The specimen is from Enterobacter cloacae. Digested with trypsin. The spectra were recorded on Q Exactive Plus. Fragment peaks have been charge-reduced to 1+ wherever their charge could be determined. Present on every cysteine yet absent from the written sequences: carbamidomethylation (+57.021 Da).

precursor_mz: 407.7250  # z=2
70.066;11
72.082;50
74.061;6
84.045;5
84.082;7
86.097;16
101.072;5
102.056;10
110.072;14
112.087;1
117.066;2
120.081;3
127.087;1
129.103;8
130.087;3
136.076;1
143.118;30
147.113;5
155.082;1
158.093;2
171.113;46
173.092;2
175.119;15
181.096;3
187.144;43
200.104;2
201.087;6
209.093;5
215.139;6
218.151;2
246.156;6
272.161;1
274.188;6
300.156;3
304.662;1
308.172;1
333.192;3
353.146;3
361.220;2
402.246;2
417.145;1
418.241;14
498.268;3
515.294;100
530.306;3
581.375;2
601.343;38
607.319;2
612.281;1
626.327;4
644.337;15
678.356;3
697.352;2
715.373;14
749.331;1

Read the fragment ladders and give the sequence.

The precursor sits at m/z 407.7250 with charge 2+, so the neutral mass is 813.435 Da.

Start at 19.018 (water plus a proton) and follow the y series from the C-terminus:
y1 175.119: +156.101 = R
y2 274.188: +99.069 = V
y3 361.220: +87.032 = S
y4 418.241: +57.021 = G
y5 515.294: +97.053 = P
y6 644.337: +129.043 = E
y7 715.373: +71.036 = A
Interval from the last y ion to the full peptide (MH+): 99.07 = V

b ladder as read from the N-terminus, with a proton (1.007) as the base:
b2 171.113: +170.106 = a mass that would fit A + V, or G + L/I
b3 300.156: +129.043 = E

Peptide: VAEPGSVR | calculated mass: 813.434 Da.

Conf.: very high
Fragment assignments: y1 +R 175.119 | y2 +V 274.188 | y3 +S 361.220 | y4 +G 418.241 | y5 +P 515.294 | y6 +E 644.337 | y7 +A 715.373 | b2 +VA 171.113 | b3 +E 300.156 | y1-NH3 158.093 | y5-NH3 498.268 | y6-H2O 626.327 | a2 143.118 | a3 272.161 | PG-CO internal 127.087 | PG internal 155.082 | AE-CO internal 173.092 | AE internal 201.087 | imm(P) 70.066 | imm(V) 72.082 | imm(E-H2O) 84.045 | imm(E) 102.056 | imm(R-NH3) 112.087